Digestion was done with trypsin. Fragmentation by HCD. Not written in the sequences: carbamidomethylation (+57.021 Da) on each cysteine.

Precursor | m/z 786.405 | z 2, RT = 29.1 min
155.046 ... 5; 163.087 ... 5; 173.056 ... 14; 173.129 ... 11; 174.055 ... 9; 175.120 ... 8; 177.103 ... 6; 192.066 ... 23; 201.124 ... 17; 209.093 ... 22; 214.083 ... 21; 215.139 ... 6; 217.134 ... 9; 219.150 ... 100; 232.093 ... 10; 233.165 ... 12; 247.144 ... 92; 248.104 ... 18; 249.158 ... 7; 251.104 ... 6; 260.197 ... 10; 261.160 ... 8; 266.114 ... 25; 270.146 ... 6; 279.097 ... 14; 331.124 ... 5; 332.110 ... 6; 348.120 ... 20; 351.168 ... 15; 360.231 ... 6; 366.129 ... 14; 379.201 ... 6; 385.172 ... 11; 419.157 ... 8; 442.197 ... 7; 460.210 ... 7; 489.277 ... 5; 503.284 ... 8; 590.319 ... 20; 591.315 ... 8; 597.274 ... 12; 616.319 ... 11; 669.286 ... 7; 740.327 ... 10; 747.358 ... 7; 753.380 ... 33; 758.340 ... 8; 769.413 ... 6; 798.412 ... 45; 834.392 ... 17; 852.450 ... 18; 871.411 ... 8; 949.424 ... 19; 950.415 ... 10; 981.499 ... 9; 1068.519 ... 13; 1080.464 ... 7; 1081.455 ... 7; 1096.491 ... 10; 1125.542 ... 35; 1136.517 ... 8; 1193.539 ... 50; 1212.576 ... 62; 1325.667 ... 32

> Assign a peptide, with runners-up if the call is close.
VFLSGSEVYSNEIK - very high

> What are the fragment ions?
ion	m/z
int. LS-CO	173.129
int. LS	201.124
int. SGS-H2O	214.083
a2+	219.150
int. SGS	232.093
int. FL-CO	233.165
b2+	247.144
int. YS	251.104
y2+	260.197
int. FL	261.160
int. SNE	331.124
b3+	360.231
y4+	503.284
y5+	590.319
b6+	591.315
y6+	753.380
y7+	852.450
y8+	981.499
y9+	1068.519
y10+	1125.542
y11+	1212.576
y12+	1325.667

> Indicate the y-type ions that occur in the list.
y2, y4, y5, y6, y7, y8, y9, y10, y11 and y12.

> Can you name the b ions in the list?
b2, b3 and b6.